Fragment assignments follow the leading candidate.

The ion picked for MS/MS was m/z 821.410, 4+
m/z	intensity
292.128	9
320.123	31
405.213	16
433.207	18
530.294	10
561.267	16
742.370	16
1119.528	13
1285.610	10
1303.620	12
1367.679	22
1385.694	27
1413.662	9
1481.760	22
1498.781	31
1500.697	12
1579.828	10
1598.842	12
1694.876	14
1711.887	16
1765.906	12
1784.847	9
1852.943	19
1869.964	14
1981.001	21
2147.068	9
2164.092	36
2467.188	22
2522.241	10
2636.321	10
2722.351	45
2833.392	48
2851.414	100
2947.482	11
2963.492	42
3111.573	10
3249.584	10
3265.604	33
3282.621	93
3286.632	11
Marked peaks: 530.294 = y5 | 1385.694 = y13 | 1498.781 = y14 | 1711.887 = y16 | 1869.964 = y18 | 1285.610 = b12 | 1413.662 = b13 | 1500.697 = b14 | 1784.847 = b17 | 1367.679 = y13-H2O | 1481.760 = y14-NH3 | 1579.828 = y15-H2O | 1694.876 = y16-NH3 | 1765.906 = y17-NH3 | 1852.943 = y18-NH3 | 1981.001 = y19-NH3 | 2164.092 = y21-H2O | 2522.241 = y24-H2O | 2636.321 = y25-NH3 | 2722.351 = y26-H2O | 2851.414 = y27-NH3 | 2963.492 = y28-H2O | 3111.573 = y29-NH3 | 3282.621 = precursor
Possible sequences:
1. N(-nh3)GFIQSLKDDPSQSANVLGEAQKLNDSQAPK, speculative, 20%
2. NGFIQ(-nh3)SLKDDPSQSANVLGEAQKLNDSQAPK, speculative, 10%
3. NGFIQSLKDDPSQ(-nh3)SANVLGEAQKLNDSQAPK, speculative, 5%
The fragments leave the site open.
Precursor neutral mass: 3281.611 Da

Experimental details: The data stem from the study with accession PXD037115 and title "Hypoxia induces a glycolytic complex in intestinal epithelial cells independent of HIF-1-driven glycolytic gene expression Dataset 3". Material from Homo sapiens was analysed. Conditions of this sample: strain: Caco-2; material: cells. Enzyme: trypsin. These spectra were measured on Q Exactive. Multiply charged fragments may be listed at their singly charged m/z, since the data were charge-deconvoluted.